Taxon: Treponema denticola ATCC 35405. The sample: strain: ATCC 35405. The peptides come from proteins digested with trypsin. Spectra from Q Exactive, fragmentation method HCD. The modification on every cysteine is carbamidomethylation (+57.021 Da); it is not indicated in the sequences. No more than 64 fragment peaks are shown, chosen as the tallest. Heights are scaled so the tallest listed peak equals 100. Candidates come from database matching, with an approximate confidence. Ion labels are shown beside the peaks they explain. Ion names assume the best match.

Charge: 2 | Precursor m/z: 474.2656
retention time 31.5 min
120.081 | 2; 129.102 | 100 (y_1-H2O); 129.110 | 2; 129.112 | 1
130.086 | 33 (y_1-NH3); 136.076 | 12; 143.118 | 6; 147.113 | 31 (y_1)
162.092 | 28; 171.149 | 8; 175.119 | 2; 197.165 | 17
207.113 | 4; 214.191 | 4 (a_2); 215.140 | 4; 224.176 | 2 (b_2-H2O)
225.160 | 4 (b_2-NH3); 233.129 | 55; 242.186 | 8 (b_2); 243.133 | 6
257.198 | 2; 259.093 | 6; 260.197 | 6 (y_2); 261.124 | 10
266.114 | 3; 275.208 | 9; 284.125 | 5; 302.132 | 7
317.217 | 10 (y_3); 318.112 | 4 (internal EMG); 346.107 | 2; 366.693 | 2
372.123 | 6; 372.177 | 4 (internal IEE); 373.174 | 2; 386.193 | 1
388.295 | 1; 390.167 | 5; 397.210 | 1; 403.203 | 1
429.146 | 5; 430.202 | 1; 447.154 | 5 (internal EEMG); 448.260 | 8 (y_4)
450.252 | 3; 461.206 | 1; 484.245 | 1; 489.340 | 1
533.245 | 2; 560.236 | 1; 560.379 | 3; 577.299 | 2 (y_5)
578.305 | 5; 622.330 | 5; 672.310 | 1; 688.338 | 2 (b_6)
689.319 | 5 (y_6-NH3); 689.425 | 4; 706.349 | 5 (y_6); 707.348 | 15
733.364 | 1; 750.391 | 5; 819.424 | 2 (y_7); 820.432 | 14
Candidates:
1. KIEEMGIK 99%
Formula: C41H74N10O13S
Precursor mass error: +0.9 ppm
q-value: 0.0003
From protein: Glycine reductase complex proprotein GrdE2 (grdE-2, Q73KU7)
Species: Treponema denticola
Residues the ladder does not order: none